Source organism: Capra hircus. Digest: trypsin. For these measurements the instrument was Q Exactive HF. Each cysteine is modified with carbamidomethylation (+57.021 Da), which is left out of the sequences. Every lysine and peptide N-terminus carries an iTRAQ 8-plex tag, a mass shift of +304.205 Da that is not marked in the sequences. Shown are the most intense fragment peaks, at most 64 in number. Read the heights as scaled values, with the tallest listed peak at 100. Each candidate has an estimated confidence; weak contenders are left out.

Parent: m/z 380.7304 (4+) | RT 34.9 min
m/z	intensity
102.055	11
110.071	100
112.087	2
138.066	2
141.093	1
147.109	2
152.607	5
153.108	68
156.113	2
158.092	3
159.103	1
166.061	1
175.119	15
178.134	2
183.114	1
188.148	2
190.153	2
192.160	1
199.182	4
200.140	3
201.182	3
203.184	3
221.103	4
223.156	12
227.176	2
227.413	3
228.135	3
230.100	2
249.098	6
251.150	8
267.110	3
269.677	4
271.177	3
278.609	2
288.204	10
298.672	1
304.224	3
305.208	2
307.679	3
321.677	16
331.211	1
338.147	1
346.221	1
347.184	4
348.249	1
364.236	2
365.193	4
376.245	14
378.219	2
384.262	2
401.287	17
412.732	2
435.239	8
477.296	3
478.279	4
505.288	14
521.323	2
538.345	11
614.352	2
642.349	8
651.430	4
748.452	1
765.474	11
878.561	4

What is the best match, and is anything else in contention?
AEHINIHLLR 0.99

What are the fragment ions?
mz,ion
102.06,imm. E
110.07,imm. H
112.09,imm. R-NH3
158.09,y1-NH3
175.12,y1
199.18,int(LL-CO)
200.14,int(IN-CO)
223.16,int(HI-CO)
227.18,int(LL)
228.14,int(IN)
249.10,int(EH-H2O)
251.15,int(HI)
267.11,int(EH)
269.68,y4^2
271.18,y2-NH3
288.20,y2
321.68,b3^2
348.25,a1
364.24,int(IHL)
365.19,int(HIN)
376.25,b1
378.22,b4^2
384.26,y3-NH3
401.29,y3
435.24,b5^2
477.30,a2
478.28,int(HINI)
505.29,b2
521.32,y4-NH3
538.35,y4
614.35,a3
642.35,b3
651.43,y5
748.45,y6-NH3
765.47,y6
878.56,y7

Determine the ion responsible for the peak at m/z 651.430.
What appears at m/z 651.430 is y5, namely the last 5 residues (IHLLR), charge 1+.

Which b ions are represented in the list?
b1, b2, b3, b4 and b5.

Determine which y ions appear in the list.
y1, y2, y3, y4, y5, y6 and y7.

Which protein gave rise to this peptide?
Hematopoietic lineage cell-specific protein (HCLS1, A0A452G7Z1), residues 49 to 58 (other genes whose proteins hold it: 1).